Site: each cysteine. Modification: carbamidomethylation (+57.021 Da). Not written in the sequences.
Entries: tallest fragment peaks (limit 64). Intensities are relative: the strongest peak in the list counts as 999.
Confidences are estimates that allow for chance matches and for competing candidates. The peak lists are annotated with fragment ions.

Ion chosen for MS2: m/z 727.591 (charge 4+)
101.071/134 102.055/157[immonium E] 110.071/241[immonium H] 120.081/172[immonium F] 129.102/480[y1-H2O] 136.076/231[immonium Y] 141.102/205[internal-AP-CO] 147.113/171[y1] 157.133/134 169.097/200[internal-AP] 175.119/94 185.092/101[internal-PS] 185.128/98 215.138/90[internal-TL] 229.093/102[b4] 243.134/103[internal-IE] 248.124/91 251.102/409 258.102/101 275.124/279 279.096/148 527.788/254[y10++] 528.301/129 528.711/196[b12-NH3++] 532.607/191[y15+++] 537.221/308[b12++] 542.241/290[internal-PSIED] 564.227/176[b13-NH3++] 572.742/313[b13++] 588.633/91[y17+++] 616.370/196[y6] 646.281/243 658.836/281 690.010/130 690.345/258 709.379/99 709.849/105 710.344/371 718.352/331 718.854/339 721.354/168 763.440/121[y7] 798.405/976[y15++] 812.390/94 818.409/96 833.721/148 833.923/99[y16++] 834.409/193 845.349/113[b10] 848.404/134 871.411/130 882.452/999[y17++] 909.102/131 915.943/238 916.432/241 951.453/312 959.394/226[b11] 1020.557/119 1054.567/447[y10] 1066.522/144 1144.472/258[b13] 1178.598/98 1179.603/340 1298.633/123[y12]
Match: GGGGYHGSATNNAPAPSIEDPGHFPTLSAK (0.90)
Modifications: none
Formula: C126H187N37O43
Calculated mass: 2906.3583 Da
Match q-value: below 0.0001
Residues whose order the peaks leave open: Y5-T10, P16-I18, E19-D20, P21-H23, P25-A29

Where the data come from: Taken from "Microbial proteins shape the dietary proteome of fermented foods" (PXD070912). Sample conditions: material: tempeh; extract: SDS lysate, S-Trap tryptic peptides. Peptides were produced with trypsin as the protease. Mass spectrometer: Orbitrap Exploris 480. Fragmentation method: HCD.